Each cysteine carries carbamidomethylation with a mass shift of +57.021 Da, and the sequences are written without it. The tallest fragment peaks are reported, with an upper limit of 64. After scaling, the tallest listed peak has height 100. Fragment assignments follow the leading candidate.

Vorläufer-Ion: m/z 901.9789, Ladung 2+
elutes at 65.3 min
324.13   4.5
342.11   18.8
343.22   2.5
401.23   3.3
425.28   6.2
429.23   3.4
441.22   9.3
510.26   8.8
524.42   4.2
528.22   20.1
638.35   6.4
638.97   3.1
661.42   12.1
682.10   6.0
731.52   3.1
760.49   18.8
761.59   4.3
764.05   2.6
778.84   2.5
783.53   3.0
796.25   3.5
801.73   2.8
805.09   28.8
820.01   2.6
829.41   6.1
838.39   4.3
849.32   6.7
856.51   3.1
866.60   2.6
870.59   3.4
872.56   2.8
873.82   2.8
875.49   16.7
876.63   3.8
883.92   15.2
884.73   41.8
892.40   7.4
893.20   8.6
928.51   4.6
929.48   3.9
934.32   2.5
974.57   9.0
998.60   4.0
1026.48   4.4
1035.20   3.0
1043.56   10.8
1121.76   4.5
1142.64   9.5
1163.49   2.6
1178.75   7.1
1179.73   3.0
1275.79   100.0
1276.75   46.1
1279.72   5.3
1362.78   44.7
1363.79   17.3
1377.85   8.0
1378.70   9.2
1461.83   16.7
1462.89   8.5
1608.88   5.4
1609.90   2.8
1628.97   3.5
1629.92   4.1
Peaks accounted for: b_3-18 324.13; b_3 342.11; y_3 425.28; b_4 441.22; b_5-18 510.26; y_4 524.42; b_5 528.22; y_11^2 638.35; y_5 661.42; y_12^2 682.10; y_13^2 731.52; y_6 760.49; y_6 iso1 761.59; y_14^2 805.09; b_8 829.41; y_7 875.49; y_7 iso1 876.63; prec-18^2 893.20; b_9 928.51; y_8 974.57; b_10-17 1026.48; b_10 1043.56; y_9 1121.76; b_11 1142.64; y_10 1178.75; y_10 iso1 1179.73; y_11 1275.79; y_11 iso1 1276.75; b_12 1279.72; y_12 1362.78; y_12 iso1 1363.79; b_13 1378.70; y_13 1461.83; y_13 iso1 1462.89; y_14 1608.88; y_14 iso1 1609.90; b_15 1628.97; b_15 iso1 1629.92
Rank 1: GHFVSPGFVDVHVHLR
How sure: high
Also possible: none in contention
Mods: none
Elemental formula: C84H123N25O20
Theoretical neutral mass: 1801.9376 Da
Error: +3.1 ppm
Intensity explained: 78%

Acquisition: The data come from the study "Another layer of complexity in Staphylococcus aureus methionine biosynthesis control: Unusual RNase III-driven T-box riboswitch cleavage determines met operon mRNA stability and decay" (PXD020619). The biological material was derived from Staphylococcus aureus subsp. aureus str. Newman. Sample details: strain: Newman; material: cells; medium: chemically defined medium without methionine; treatment: methionine addition after methionine deprivation; dose: 10 mM methionine; time: 60 min after methionine addition; method: Orbitrap Elite, label-free. The digesting enzyme was trypsin. Fragmentation: CID. Low-resolution MS/MS; allow 0.5 m/z on fragment masses.